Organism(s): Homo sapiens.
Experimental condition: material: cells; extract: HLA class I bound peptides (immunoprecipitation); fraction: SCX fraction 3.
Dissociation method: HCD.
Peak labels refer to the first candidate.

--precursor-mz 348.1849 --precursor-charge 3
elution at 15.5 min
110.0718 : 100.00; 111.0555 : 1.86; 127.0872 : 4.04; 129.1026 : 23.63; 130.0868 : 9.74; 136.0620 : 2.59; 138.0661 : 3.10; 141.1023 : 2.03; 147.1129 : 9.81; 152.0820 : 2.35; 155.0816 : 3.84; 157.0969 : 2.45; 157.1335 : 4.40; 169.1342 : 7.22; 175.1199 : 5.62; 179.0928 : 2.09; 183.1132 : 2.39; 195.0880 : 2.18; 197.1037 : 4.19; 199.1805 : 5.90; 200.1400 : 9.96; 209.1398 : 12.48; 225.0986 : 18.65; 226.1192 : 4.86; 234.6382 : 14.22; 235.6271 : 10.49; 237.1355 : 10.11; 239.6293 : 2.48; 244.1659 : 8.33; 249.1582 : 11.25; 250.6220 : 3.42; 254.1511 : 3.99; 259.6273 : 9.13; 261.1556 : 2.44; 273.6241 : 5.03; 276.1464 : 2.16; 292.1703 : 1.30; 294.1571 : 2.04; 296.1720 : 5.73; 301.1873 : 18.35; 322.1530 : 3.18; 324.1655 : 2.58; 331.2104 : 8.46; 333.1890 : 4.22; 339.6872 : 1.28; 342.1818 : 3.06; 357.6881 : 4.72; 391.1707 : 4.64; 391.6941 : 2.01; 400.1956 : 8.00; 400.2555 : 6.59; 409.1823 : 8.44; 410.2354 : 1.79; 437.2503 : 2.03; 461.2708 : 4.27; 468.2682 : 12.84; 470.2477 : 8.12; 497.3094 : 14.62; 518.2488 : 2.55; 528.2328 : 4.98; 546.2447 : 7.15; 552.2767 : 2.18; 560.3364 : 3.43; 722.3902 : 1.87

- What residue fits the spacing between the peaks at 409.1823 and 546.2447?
  Gap of 137.0624 observed, consistent with residue mass 137.0589 for histidine (H).

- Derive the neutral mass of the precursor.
  The calculation (m/z − 1.00728) × 3 returns 1041.533 Da.

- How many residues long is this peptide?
  Peptide length = 10 residues.

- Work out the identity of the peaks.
  imm H 110.0718
GP-28 internal 127.0872
y_1-18 129.1026
y_1-17 130.0868
y_1 147.1129
GP internal 155.0816
VG internal 157.0969
a_2 197.1037
b_2 225.0986
y_2 244.1659
y_5(2+) 249.1582
PVG internal 254.1511
b_5(2+) 273.6241
a_3 294.1571
y_3 301.1873
b_3 322.1530
parent-18(3+) 342.1818
b_4-18 391.1707
b_8(2+) 400.1956
y_4 400.2555
b_4 409.1823
y_5 497.3094
a_5 518.2488
b_5-18 528.2328
b_5 546.2447

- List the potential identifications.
  HSPSHPVGPK
Assignment confidence: firm, 99%

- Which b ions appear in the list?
  b2, b3, b4, b5 and b8.

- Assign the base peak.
  m/z 110.0718: imm H, the immonium ion of histidine.

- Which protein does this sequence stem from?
  Trinucleotide repeat-containing gene 6B protein (TNRC6B, Q9UPQ9), residues 1335 to 1344.